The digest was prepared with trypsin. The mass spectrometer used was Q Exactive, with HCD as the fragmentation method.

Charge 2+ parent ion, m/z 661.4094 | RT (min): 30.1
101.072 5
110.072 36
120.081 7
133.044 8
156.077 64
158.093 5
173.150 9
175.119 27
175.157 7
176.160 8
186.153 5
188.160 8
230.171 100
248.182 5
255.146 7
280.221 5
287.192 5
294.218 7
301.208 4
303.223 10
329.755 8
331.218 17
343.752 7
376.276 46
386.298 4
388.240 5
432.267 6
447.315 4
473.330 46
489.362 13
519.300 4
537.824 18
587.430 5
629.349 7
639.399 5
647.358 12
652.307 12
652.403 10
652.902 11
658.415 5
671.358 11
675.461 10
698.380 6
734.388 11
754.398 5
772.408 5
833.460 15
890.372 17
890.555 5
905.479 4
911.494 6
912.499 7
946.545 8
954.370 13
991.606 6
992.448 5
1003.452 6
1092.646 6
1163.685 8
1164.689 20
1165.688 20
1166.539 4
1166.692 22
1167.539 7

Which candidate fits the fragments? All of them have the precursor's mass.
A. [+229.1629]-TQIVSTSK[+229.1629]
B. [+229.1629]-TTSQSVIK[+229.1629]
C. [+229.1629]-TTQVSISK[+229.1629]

Option: B; peptide: [+229.1629]-TTSQSVIK[+229.1629]. Counting the matched b and y ions gives 5 for A, 12 for B and 6 for C.

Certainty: 0.99
Fragment annotation: imm. Q at 101.072, tag ion at 230.171, a1 at 303.223, b1 at 331.218, y1 at 376.276, b2 at 432.267, y2 at 489.362, b3 at 519.300, b4-H2O at 629.349, b4 at 647.358, p-H2O++ at 652.403, p-NH3++ at 652.902, y4 at 675.461, b5 at 734.388, b6 at 833.460, y6 at 890.555, b7 at 946.545, y7 at 991.606
Probable second peptide in the scan: [+229.1629]-TGPADTFNDR [z=2] - y1 at 175.119, b2 at 388.240, y5 at 652.307, b5 at 671.358, b6 at 772.408, y9 at 992.448